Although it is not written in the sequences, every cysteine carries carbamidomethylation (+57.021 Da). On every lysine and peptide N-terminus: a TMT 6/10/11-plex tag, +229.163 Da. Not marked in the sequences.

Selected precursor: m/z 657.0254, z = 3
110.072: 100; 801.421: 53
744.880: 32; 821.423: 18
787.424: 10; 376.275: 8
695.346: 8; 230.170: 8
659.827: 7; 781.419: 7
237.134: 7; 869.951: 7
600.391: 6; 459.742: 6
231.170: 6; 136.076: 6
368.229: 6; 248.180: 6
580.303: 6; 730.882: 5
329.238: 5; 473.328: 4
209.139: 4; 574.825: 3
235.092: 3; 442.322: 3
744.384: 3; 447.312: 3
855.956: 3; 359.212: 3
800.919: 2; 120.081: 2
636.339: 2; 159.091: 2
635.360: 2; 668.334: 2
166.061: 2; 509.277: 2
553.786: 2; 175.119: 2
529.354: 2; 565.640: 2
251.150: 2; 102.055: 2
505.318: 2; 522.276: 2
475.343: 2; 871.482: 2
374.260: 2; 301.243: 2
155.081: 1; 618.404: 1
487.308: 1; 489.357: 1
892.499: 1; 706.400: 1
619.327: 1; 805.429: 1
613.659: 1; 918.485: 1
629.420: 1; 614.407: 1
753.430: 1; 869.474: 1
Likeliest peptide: EYLADERPDAVIHVL - 0.99
Elemental formula: C86[13C]4H142N21[15N]O27
Theoretical neutral mass: 1968.0519 Da
Error: +1.2 ppm
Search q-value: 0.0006
Source protein: Ferrous iron transport protein B (feoB, A0ABX6NGD5)
Fragment matches: E immonium at 102.055, H immonium at 110.072, Y immonium at 136.076, internal-HV-28 at 209.139, tag ion at 230.170, y2 at 231.170, internal-HV at 237.134, internal-IH at 251.150, b1 at 359.212, y3 at 368.229, b2 at 522.276, b7^2+ at 553.786, y10^2+ at 574.825, b3 at 635.360, b9^2+ at 659.827, b10^2+ at 695.346, b4 at 706.400, b11^2+ at 744.880, b12^2+ at 801.421, b5 at 821.423, b13^2+ at 869.951

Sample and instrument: The biological material was derived from Oceanidesulfovibrio marinus. Experimental condition: run type: fraction series; strain: CS1; material: cells. Digestion enzyme: trypsin. Setup: Q Exactive Plus, HCD.